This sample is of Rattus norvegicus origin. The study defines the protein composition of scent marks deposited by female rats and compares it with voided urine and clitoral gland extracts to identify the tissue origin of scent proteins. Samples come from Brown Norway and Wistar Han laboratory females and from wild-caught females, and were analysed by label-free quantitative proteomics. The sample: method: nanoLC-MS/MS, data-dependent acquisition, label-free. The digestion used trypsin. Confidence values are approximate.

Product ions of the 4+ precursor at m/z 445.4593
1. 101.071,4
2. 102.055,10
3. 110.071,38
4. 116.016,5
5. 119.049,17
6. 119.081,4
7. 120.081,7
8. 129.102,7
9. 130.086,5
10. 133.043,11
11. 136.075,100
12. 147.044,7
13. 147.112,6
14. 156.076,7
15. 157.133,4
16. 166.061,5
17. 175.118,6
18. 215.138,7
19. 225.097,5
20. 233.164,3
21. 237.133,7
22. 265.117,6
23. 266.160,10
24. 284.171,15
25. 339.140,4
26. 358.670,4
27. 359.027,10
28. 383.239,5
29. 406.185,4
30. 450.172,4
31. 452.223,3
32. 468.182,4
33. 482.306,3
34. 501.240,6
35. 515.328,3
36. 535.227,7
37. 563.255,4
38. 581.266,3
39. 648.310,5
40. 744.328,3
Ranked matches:
#1 YESHNLYTC(cam)EVVHK | 90%
Chemical formula: C78H115N21O25S
Calculated monoisotopic mass: 1777.8094 Da
Share of listed intensity explained: 66%
Bond coverage: 5 of 13
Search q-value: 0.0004
Neutral mass: 1777.808 Da
Specificity: one end was not made by the enzyme
Order not fixed by the main ion series: Y1-L6, Y7-E10
Fragment matches: y1+ 147.112, y2+ 284.171, y3+ 383.239, y4+ 482.306, b6+ 744.328, y1-H2O+ 129.102, y1-NH3+ 130.086, y2-H2O+ 266.160, a2+ 265.117, int SH 225.097, int VH 237.133, int SHN 339.140, int SHNL 452.223, int ESHN 468.182, imm. E 102.055, imm. H 110.071, imm. C(cam) 133.043, imm. Y 136.075